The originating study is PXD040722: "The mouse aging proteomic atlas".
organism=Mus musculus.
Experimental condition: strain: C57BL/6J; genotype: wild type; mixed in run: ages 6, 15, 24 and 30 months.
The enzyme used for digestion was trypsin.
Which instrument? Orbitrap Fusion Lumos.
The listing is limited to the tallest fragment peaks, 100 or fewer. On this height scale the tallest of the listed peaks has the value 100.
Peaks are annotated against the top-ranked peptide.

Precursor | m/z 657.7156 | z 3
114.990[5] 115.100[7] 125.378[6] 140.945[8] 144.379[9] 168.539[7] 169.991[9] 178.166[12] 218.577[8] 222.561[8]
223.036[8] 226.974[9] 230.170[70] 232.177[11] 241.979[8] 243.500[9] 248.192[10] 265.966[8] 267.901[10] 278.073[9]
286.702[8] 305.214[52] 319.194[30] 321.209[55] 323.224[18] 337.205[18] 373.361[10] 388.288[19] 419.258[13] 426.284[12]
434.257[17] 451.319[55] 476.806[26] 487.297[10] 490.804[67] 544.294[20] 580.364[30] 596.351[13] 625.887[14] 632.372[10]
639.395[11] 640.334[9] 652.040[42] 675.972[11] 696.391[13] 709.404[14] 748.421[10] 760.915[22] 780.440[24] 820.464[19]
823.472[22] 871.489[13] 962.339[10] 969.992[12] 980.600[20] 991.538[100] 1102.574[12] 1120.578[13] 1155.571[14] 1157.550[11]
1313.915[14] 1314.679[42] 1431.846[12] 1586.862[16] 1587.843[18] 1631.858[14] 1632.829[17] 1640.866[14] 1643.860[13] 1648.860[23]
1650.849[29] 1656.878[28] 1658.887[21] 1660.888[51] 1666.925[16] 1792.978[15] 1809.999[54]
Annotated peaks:
y1 451.319
y2 580.364
y3 709.404
y4 780.440
y6 991.538
y7 1120.578
b1 419.258
b2++ 426.284
b3 980.600
b3++ 490.804
b5++ 596.351
b7++ 696.391
b8++ 760.915
y7-H2O 1102.574
precursor-NH3+++ 652.040
cleaved tag 305.214
Possible sequences:
#1 [+304.2071]-NK[+304.2071]EPNAEEK[+304.2071] (99%)
Modifications: a TMTpro tag on the N-terminus, a TMTpro tag on K2 and a TMTpro tag on K9
Chemical formula: C67[13C]21H146N16[15N]6O27
Intensity explained: 33%
Cleavages seen: 7 of 8
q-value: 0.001
Protein: DnaJ homolog subfamily B member 5 (Dnajb5, O89114)
Location: 36-44